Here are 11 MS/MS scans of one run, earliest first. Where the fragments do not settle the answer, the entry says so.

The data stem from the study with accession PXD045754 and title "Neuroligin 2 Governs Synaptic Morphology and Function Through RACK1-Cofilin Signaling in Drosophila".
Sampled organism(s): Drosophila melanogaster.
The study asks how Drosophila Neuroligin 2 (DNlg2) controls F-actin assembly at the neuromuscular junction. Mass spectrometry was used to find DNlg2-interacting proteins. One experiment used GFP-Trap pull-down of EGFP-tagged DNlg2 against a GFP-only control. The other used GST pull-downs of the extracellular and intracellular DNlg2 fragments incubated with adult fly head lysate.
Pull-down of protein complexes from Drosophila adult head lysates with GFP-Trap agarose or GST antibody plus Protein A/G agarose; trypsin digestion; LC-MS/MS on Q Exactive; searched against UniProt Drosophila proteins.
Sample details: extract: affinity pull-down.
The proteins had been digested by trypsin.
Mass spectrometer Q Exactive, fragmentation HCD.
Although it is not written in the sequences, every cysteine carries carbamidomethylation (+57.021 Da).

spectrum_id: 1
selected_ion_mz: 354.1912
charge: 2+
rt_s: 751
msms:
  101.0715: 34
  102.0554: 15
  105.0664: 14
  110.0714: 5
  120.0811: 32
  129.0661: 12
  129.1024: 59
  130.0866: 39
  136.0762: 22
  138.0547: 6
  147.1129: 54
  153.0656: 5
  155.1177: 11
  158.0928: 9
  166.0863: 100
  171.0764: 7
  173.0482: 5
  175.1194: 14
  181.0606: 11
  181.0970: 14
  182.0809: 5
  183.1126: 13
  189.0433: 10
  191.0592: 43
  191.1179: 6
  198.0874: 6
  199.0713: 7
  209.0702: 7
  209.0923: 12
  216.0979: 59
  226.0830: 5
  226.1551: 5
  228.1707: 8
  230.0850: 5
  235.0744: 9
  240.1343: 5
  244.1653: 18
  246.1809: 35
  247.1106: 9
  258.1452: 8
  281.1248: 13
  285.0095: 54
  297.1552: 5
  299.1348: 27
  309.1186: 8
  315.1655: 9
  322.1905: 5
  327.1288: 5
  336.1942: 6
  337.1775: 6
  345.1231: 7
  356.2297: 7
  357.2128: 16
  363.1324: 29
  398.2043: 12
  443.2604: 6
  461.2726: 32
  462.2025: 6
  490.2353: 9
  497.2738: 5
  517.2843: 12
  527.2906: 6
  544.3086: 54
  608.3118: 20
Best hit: VAGDFAK - 40%
Precursor neutral mass: 706.368 Da
Ions assigned: 129.1024 [y1-H2O], 147.1129 [y1], 130.0866 [y1-NH3], 120.0811 [F immonium], 608.3118 [y6], 490.2353 [b5]

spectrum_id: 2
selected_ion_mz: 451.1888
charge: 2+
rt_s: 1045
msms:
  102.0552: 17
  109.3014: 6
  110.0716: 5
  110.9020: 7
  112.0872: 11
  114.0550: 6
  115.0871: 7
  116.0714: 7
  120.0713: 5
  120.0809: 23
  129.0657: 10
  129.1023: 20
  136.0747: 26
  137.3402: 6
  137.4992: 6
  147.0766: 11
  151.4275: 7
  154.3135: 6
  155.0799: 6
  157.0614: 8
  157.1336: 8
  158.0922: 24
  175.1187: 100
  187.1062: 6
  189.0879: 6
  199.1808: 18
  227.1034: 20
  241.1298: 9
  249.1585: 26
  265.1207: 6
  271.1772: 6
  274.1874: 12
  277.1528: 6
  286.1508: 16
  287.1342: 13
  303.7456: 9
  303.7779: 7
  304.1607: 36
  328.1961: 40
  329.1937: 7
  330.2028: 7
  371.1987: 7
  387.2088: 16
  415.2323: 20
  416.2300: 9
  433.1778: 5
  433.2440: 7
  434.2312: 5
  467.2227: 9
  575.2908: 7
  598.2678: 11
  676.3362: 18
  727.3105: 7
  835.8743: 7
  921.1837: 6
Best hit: SSEMYER - 90%
Calculated monoisotopic mass: 900.3647 Da; Bond coverage: 5 of 6; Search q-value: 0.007; Source protein: Ectopic P granules protein 5 homolog (Epg5, Q9VE34); Location: 584-590; Species: Drosophila melanogaster; Precursor neutral mass: 900.363 Da
Ions assigned: 175.1187 [y1], 304.1607 [y2], 136.0747 [Y immonium], 158.0922 [y1-NH3], 102.0552 [E immonium], 286.1508 [y2-H2O], 287.1342 [y2-NH3], 598.2678 [y4], 112.0872 [R-NH3 immonium], 147.0766 [a2], 467.2227 [y3], 157.0614 [b2-H2O], 727.3105 [y5]

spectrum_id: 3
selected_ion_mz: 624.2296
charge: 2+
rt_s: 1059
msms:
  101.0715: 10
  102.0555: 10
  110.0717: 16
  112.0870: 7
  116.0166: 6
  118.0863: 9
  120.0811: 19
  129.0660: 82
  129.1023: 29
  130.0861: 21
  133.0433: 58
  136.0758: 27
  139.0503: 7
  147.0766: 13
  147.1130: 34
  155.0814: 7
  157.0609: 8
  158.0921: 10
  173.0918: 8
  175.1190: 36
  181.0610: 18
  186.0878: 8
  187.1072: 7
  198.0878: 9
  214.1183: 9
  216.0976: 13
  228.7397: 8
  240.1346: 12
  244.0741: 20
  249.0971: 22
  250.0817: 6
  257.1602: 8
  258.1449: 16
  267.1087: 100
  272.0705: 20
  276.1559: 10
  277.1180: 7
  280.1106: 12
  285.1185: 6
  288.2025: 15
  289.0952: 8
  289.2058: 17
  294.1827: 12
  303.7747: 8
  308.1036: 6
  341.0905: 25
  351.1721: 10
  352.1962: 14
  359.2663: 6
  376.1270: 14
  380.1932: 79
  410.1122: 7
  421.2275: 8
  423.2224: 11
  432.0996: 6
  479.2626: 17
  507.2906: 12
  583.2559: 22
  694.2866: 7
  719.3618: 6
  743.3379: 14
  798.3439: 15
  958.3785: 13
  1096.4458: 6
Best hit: ECCSQCFEK - 98%
Calculated monoisotopic mass: 1246.4417 Da; Bond coverage: 6 of 8; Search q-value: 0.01; Source protein: Chaperone Ric-8 (ric8a, Q9W358); Location: 333-341; Species: Drosophila melanogaster; Precursor neutral mass: 1246.445 Da
Ions assigned: 133.0433 [C(cam) immonium], 147.1130 [y1], 129.1023 [y1-H2O], 583.2559 [y4], 130.0861 [y1-NH3], 272.0705 [b2-H2O], 120.0811 [F immonium], 258.1449 [y2-H2O], 798.3439 [y6], 958.3785 [y7], 423.2224 [y3], 102.0555 [a1], 276.1559 [y2], 101.0715 [Q immonium], 694.2866 [y5-NH3], 432.0996 [b3-H2O]

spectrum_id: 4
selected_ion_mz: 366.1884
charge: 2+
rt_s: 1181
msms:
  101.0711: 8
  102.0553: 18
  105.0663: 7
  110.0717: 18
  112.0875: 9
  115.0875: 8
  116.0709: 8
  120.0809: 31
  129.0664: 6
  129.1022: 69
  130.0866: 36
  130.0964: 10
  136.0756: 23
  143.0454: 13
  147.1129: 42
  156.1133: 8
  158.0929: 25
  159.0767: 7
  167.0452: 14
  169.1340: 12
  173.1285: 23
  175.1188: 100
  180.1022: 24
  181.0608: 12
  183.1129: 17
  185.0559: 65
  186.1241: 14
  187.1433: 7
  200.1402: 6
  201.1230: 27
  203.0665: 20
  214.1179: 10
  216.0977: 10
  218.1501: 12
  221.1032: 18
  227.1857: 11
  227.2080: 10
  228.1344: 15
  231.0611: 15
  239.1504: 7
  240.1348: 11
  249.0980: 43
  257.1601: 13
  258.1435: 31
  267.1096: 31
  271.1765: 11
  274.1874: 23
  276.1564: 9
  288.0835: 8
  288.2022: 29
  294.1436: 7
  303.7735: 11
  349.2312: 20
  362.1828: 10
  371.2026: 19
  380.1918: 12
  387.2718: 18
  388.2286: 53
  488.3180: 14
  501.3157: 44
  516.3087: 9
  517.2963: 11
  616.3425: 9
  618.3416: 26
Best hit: DDLAAAR - 70%
Precursor neutral mass: 730.362 Da
Ions assigned: 175.1188 [y1], 388.2286 [y4], 501.3157 [y5], 158.0929 [y1-NH3], 203.0665 [a2], 371.2026 [y4-NH3], 231.0611 [b2], 214.1179 [int AAA], 112.0875 [R-NH3 immonium], 616.3425 [y6]

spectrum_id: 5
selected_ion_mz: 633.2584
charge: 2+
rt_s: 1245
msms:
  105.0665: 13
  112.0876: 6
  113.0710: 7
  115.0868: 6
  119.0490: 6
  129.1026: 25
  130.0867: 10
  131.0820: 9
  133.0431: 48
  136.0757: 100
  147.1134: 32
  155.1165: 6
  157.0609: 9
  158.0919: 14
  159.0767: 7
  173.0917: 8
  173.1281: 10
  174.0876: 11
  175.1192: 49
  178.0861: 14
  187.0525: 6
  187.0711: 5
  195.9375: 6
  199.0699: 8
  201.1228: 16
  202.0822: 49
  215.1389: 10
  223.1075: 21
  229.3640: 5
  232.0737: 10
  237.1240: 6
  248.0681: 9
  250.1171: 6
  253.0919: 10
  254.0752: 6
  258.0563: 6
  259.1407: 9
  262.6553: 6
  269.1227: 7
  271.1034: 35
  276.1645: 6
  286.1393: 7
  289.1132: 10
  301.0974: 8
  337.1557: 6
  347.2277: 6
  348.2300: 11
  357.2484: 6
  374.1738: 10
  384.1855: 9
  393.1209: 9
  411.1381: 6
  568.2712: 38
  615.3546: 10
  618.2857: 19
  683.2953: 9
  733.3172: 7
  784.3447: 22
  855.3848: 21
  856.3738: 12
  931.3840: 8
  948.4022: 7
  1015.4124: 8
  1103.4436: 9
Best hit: YSCATDTYER - 95%
Calculated monoisotopic mass: 1264.5030 Da; Bond coverage: 6 of 9; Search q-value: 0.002; Source protein: Peptide-N(4)-(N-acetyl-beta-glucosaminyl)asparagine amidase (Pngl, Q7KRR5); Location: 483-492; Species: Drosophila melanogaster; Precursor neutral mass: 1264.502 Da
Ions assigned: 136.0757 [Y immonium], 175.1192 [y1], 133.0431 [C(cam) immonium], 568.2712 [y4], 784.3447 [y6], 223.1075 [a2], 855.3848 [y7], 158.0919 [y1-NH3], 393.1209 [b3-H2O], 683.2953 [y5], 1015.4124 [y8], 411.1381 [b3], 112.0876 [R-NH3 immonium]

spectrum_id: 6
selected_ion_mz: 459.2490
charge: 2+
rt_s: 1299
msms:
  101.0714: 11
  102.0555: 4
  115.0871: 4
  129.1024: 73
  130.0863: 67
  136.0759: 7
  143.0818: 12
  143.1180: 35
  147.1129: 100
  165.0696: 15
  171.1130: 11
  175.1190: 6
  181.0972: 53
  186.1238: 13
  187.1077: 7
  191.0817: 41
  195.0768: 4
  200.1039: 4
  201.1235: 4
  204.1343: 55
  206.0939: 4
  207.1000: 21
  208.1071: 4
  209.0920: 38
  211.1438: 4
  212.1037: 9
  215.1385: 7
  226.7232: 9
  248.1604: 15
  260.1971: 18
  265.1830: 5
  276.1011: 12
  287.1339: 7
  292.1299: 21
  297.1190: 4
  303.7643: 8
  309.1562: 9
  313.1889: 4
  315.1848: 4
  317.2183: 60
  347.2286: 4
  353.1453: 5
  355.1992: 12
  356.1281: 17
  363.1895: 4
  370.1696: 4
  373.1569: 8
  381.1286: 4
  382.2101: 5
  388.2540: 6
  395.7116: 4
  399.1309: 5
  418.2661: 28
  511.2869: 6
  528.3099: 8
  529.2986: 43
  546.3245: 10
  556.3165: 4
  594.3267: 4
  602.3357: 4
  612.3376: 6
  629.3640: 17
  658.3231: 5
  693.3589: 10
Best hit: unassigned
Precursor neutral mass: 916.483 Da

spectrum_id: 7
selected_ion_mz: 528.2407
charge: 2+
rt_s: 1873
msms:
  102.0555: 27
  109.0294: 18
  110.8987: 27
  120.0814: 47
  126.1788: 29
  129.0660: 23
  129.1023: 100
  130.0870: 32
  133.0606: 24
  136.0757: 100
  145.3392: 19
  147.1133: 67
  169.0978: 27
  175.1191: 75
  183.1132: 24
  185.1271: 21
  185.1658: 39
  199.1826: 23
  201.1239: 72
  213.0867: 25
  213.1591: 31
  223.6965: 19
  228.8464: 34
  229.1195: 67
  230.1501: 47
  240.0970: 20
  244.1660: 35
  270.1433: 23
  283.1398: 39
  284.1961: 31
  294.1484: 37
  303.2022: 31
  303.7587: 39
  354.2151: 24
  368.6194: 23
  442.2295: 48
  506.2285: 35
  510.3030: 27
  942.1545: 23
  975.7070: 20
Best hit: not identified
Precursor neutral mass: 1054.467 Da

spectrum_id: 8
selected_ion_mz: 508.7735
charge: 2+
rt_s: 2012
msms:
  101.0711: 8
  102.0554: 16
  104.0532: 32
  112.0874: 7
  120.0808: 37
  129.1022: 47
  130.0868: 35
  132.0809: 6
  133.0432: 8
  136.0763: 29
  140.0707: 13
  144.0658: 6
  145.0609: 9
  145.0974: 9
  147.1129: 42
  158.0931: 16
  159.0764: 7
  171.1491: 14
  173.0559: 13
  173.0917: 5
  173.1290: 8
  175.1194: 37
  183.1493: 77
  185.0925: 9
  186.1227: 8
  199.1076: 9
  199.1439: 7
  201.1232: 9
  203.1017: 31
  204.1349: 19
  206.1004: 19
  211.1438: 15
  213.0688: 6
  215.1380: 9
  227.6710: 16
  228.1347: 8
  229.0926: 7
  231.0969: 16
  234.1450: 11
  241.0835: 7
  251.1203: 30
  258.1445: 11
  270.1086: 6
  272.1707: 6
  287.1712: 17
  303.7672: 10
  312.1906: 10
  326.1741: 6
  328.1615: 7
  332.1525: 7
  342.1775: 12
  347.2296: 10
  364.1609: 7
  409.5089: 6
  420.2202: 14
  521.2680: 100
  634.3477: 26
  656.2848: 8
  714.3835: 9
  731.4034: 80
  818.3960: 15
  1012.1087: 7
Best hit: DGLPITASSR - 95%
Calculated monoisotopic mass: 1015.5298 Da; Bond coverage: 6 of 9; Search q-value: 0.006; Source protein: Titin (sls, Q9I7U4); Location: 790-799; Species: Drosophila melanogaster; Precursor neutral mass: 1015.532 Da
Ions assigned: 521.2680 [y5], 731.4034 [y7], 175.1194 [y1], 634.3477 [y6], 158.0931 [y1-NH3], 420.2202 [y4], 173.0559 [b2], 258.1445 [a3], 312.1906 [int PIT], 145.0609 [a2], 714.3835 [y7-NH3], 112.0874 [R-NH3 immonium], 332.1525 [y3-NH3]

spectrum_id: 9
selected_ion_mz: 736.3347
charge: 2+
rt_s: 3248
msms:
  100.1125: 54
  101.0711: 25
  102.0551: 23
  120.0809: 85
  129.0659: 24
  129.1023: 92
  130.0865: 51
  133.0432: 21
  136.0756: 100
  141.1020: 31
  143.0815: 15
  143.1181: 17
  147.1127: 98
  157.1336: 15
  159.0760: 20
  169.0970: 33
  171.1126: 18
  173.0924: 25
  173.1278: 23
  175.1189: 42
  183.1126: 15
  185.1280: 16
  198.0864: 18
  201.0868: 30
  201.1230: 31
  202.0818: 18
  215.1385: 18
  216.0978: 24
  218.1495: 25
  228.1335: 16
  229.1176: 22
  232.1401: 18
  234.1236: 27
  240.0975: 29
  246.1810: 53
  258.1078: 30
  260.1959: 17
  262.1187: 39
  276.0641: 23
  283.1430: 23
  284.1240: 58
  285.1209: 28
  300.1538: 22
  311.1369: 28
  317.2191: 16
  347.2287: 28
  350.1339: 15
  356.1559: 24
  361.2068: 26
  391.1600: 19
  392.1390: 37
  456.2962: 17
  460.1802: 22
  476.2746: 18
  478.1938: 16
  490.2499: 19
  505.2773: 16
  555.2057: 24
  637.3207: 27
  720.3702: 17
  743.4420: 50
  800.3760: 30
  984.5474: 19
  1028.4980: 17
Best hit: no confident match
Precursor neutral mass: 1470.655 Da

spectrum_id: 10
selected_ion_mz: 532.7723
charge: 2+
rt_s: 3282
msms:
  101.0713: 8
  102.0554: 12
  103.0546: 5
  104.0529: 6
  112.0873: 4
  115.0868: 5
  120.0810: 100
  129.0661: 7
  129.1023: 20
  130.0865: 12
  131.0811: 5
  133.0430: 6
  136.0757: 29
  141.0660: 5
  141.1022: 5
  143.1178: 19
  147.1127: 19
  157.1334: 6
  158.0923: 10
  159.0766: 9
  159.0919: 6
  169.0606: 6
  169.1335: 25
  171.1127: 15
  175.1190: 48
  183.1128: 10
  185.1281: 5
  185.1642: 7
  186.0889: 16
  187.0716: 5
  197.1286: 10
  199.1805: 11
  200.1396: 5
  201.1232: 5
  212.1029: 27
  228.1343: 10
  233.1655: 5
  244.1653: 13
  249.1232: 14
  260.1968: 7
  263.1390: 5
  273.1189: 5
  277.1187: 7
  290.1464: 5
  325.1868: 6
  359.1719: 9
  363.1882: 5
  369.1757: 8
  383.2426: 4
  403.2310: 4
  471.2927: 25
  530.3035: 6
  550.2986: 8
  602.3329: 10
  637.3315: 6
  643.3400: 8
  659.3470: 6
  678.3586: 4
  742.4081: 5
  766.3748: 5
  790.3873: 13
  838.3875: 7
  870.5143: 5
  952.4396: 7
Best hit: GQLEFVTDR - 75%
Precursor neutral mass: 1063.530 Da
Ions assigned: 120.0810 [F immonium], 175.1190 [y1], 186.0889 [b2], 102.0554 [E immonium], 158.0923 [a2], 101.0713 [Q immonium], 169.0606 [b2-NH3], 637.3315 [y5], 290.1464 [y2], 273.1189 [y2-NH3], 766.3748 [y6], 112.0873 [R-NH3 immonium]

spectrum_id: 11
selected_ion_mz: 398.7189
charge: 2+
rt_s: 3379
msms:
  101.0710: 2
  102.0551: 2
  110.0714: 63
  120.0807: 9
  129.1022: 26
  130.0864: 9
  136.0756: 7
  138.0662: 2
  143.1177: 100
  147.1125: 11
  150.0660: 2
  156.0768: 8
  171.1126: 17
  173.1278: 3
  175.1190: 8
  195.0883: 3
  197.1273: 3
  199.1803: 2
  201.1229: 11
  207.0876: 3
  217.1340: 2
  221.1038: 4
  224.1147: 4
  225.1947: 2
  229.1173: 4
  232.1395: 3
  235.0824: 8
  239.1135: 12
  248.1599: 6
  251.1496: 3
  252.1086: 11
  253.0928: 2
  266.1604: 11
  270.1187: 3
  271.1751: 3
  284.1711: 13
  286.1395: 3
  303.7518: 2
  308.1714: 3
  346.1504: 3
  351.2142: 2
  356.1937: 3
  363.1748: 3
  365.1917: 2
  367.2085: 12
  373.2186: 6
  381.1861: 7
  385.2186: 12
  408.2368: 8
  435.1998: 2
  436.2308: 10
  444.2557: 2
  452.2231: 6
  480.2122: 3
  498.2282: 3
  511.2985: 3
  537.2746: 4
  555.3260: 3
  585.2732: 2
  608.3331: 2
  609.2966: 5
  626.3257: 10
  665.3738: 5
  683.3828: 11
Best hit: none found
Precursor neutral mass: 795.423 Da